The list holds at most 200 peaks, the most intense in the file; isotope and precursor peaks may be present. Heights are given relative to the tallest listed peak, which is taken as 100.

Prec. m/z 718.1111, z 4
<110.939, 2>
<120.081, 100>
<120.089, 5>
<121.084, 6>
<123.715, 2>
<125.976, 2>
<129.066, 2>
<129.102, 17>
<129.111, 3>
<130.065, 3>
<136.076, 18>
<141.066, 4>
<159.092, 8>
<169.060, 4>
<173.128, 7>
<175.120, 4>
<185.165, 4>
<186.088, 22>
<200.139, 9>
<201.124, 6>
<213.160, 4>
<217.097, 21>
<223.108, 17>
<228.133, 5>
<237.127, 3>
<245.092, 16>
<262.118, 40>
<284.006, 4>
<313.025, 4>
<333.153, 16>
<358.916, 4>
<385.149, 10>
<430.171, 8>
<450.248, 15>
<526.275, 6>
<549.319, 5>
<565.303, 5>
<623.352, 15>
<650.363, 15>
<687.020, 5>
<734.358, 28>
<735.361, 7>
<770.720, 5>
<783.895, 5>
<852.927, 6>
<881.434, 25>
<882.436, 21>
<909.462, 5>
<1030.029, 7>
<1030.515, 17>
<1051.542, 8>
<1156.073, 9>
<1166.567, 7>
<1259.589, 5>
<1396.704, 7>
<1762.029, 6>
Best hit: FNANISYSGVLHAVTQDGLFSENKEK as its M+1 isotope, probable
Cleavages seen: 7 of 25 | Taxon: Homo sapiens
Peak labels: [(734.358, "y6"), (881.434, "y7"), (1051.542, "y9"), (526.275, "y9(2+)"), (1030.029, "y19(2+)"), (687.020, "y19(3+)"), (262.118, "b2"), (333.153, "b3"), (1166.567, "b11"), (129.102, "y1-H2O"), (245.092, "b2-NH3"), (430.171, "b4-NH3"), (173.128, "internal-IS-CO"), (185.165, "internal-VL-CO"), (186.088, "internal-NA"), (200.139, "internal-NI-CO"), (201.124, "internal-IS"), (213.160, "internal-VL"), (228.133, "internal-NI"), (120.081, "F immonium"), (136.076, "Y immonium"), (121.084, "F immonium iso1"), (735.361, "y6 iso1"), (882.436, "y7 iso1")]

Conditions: The sample comes from Homo sapiens. Cleaved with trypsin. Note that fragmentation was by HCD.